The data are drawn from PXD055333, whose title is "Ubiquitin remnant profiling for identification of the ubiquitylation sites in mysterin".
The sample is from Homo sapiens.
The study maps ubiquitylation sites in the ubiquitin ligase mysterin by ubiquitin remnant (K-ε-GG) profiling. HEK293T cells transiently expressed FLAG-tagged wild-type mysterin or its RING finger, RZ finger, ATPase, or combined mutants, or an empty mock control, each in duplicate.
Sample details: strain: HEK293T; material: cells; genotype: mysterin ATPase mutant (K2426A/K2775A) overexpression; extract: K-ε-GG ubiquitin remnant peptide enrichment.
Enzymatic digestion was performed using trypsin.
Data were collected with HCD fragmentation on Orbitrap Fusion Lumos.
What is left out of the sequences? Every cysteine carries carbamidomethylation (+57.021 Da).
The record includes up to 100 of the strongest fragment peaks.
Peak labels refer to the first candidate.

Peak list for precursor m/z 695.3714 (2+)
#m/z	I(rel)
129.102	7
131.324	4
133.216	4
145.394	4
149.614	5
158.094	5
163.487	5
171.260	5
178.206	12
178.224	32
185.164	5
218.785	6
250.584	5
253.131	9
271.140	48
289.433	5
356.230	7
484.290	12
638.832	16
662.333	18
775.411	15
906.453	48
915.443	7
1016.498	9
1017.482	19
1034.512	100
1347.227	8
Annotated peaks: y8 (1034.512), y7 (906.453), y8-NH3 (1017.482), y5 (662.333), y9^2 (638.832), y6 (775.411), b3 (484.290), y8-H2O (1016.498), b2 (356.230), y1-NH3 (158.094)
Call: LK[GG]QMLNELMR
Estimated probability: 99%
Formula: C58H104N18O17S2; Mass error: +1.0 ppm; Share of listed intensity explained: 59%; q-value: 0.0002; Protein: Pericentriolar material 1 protein (PCM1, Q15154); Protein positions: 1075-1084; Measured neutral mass: 1388.728 Da